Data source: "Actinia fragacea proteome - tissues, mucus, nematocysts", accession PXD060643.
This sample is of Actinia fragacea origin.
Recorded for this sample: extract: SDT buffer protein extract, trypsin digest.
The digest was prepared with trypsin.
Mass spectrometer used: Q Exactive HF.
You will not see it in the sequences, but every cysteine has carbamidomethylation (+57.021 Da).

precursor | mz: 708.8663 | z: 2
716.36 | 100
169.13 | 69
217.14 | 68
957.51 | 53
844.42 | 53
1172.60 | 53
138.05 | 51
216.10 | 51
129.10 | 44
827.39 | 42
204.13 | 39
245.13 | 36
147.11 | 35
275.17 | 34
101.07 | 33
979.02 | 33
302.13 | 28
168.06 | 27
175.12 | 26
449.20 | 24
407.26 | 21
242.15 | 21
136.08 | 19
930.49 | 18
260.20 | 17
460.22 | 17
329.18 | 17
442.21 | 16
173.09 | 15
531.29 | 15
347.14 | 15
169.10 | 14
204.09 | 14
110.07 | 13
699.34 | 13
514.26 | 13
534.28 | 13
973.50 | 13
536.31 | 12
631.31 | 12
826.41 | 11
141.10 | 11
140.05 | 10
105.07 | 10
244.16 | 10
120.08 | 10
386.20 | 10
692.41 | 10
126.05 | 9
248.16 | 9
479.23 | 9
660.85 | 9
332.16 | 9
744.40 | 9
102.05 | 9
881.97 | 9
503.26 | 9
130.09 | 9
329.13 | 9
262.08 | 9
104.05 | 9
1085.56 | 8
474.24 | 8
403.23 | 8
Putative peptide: LMSQLQGQQQAGK (firm, 99%)
PTMs: none; Intensity explained: 58%; Observed mass: 1415.718 Da; Stretches of unproven order: L1-M2, G7-Q8
Fragment assignments: y1 = 147.11 | y2 = 204.13 | y3 = 275.17 | y4 = 403.23 | y5 = 531.29 | y7 = 716.36 | y8 = 844.42 | y9 = 957.51 | y10 = 1085.56 | y11 = 1172.60 | b2 = 245.13 | b3 = 332.16 | b4 = 460.22 | y1-H2O = 129.10 | y1-NH3 = 130.09 | y4-NH3 = 386.20 | y5-NH3 = 514.26 | y7-NH3 = 699.34 | y8-NH3 = 827.39 | b4-H2O = 442.21 | a2 = 217.14 | int(SQ) = 216.10 | int(QL) = 242.15 | int(MSQ-H2O) = 329.13 | int(SQL) = 329.18 | int(MSQ) = 347.14 | imm(Q) = 101.07 | imm(M) = 104.05